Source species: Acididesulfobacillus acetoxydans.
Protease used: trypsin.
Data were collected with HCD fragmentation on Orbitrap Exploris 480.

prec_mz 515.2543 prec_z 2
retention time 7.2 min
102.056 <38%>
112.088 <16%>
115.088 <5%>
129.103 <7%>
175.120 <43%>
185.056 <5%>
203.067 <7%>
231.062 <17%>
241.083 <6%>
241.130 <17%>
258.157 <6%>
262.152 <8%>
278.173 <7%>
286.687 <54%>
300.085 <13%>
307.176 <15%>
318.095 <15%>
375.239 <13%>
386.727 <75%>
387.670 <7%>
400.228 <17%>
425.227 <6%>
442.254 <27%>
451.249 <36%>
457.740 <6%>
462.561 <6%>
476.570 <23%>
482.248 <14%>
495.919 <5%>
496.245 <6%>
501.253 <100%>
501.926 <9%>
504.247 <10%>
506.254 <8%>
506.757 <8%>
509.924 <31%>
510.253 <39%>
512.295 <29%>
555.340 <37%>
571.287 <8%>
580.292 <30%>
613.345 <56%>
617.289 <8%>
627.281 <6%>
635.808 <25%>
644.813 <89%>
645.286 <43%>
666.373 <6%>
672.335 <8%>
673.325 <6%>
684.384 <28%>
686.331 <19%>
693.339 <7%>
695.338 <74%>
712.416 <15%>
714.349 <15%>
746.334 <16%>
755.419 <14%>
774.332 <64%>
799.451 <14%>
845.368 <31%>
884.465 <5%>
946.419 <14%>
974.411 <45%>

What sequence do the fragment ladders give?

The neutral mass is 1028.494 Da for the 2+ precursor at m/z 515.2543.

The y series is read from the C-terminus and starts from water plus a proton (19.018):
y1 175.120: +156.102 = R
y2 262.152: +87.032 = S
y3 375.239: +113.087 = L/I
y4 512.295: +137.056 = H
y5 613.345: +101.050 = T
y6 712.416: +99.071 = V
y7 799.451: +87.035 = S
Delta (MH+ - last y): 230.05 = possibly D + D

b series read N-terminus first; origin at a proton (1.007):
b2 231.062: +230.055 = possibly D + D
b3 318.095: +87.033 = S

What the steps support is <gap 230.055>SVTHLSR; they leave the rest open. Any L could be I.

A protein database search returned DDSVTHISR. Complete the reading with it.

230.055: DD, 230.054 by calculation
Peptide mass: 1028.489 Da (calculated).

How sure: very high, 99%
Peak labels:
175.120 → y1
262.152 → y2
375.239 → y3
512.295 → y4
613.345 → y5
307.176 → y5 2+
712.416 → y6
799.451 → y7
400.228 → y7 2+
457.740 → y8 2+
231.062 → b2
318.095 → b3
300.085 → b3-H2O
203.067 → a2
506.254 → precursor-H2O 2+
112.088 → R-NH3 immonium
506.757 → precursor-H2O 2+ isotope
Likely co-fragmented peptide: TREEEEAELQRR (3+, m/z 515.93): b2 258.157, b5 645.286, b6 774.332, b7 845.368, b8 974.411